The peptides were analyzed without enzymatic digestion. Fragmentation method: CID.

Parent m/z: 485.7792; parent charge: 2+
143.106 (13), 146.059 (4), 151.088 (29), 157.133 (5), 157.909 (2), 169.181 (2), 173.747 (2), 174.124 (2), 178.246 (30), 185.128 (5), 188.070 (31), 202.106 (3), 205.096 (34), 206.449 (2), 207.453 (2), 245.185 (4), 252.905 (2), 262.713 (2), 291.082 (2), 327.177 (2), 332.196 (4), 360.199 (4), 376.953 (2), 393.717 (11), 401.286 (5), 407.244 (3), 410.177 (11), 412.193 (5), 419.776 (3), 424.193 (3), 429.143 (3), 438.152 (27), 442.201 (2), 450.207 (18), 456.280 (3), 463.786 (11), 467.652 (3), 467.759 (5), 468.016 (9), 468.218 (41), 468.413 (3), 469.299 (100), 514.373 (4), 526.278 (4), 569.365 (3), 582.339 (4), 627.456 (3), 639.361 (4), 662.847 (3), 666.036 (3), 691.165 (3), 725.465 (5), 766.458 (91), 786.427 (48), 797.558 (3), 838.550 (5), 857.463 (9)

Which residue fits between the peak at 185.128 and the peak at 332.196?
Observed 147.068, residue mass 147.068, matched to phenylalanine (F).

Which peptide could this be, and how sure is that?
IAFLHALW
Assignment confidence: confident

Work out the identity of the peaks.
157.133 (a2), 185.128 (b2), 205.096 (y1), 332.196 (b3), 393.717 (y6++), 526.278 (y4), 582.339 (b5), 639.361 (y5), 766.458 (b7), 786.427 (y6), 857.463 (y7)
Probable co-eluting peptide: TAVALLRLL [z=2] - 245.185 (y2), 401.286 (y3), 456.280 (b5), 514.373 (y4), 569.365 (b6), 627.456 (y5), 725.465 (b7), 797.558 (y7), 838.550 (b8)